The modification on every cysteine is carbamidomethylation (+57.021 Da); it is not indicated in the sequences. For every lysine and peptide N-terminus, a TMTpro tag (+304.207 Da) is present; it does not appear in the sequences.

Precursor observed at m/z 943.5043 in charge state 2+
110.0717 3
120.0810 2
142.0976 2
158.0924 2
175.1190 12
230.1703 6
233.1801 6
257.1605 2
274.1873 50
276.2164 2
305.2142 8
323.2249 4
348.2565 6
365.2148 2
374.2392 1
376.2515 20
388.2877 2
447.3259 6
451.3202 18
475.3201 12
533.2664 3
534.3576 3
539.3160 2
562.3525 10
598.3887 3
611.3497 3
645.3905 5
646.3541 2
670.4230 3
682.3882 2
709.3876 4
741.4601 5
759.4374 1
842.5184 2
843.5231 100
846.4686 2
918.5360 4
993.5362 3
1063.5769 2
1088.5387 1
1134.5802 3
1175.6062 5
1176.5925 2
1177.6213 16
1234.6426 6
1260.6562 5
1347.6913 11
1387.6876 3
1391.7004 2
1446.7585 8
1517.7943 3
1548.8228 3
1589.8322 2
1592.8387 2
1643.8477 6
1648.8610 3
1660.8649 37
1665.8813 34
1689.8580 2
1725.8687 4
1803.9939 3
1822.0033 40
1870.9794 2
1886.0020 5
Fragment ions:
120.0810 → imm. F
158.0924 → y1-NH3+
175.1190 → y1+
257.1605 → y2-NH3+
274.1873 → y2+
305.2142 → cleaved tag
348.2565 → a1+
376.2515 → b1+
447.3259 → a2+
475.3201 → b2+
533.2664 → y5+
534.3576 → a3+
562.3525 → b3+
645.3905 → b4-CH4SO+
646.3541 → y6+
709.3876 → b4+
759.4374 → y7+
846.4686 → y8+
993.5362 → y9+
1063.5769 → b8-CH4SO+
1177.6213 → y11+
1260.6562 → y12-CH4SO+
1347.6913 → y13-CH4SO+
1446.7585 → y14-CH4SO+
1548.8228 → b13-CH4SO+
1886.0020 → prec+
Sequence: AVSM[+15.9949]PSFSILGSDVR (very strong)
PTMs: oxidation on M4 | Elemental formula: C76[13C]7H137N19[15N]2O26S | Theoretical neutral mass: 1884.9940 Da | Explained intensity: 38% | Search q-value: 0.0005 | Order not shown by the fragments: P5-S6, G11-D13

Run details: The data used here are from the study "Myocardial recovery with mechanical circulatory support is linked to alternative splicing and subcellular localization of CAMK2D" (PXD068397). Taxonomy: Homo sapiens. Proteins were subjected to digestion with trypsin. MS used: Q Exactive HF-X. Fragment m/z values are singly charged equivalents where a charge could be assigned, and as recorded otherwise.